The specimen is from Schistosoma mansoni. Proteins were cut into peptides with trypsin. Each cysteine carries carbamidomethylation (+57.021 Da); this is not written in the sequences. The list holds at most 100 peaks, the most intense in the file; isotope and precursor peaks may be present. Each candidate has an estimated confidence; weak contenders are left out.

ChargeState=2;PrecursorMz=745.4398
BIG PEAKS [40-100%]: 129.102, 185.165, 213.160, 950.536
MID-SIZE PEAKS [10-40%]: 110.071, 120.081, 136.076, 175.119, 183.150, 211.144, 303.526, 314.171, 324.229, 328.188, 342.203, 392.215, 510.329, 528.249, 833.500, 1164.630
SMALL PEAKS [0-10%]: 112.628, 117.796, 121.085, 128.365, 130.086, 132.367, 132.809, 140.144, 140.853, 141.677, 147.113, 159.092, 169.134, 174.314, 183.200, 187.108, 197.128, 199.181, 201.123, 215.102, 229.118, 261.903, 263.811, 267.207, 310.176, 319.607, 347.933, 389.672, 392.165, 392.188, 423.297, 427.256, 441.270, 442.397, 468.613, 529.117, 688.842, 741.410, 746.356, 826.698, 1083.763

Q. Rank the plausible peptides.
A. VLIDVPIIVSMYK (0.99)

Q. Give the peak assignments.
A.
ion	m/z
y8	950.54
a2	185.17
b2	213.16
y1-H2O	129.10
internal-PII	324.23
y4	528.25
imm Y	136.08
internal-IDV	328.19
internal-LID	342.20
internal-PIIVS	510.33
y10	1164.63
internal-VPII	423.30
b4	441.27
y2	310.18
y1	147.11
y1-NH3	130.09

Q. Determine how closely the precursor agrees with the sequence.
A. Calc. m/z 745.4386, error +1.7 ppm.

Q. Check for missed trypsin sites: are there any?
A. Zero.

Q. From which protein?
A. Importin 9 (Imp9) (Ran-binding protein 9),putative (A0A3Q0KFP7), residues 957 to 969.

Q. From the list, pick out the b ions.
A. b2 and b4.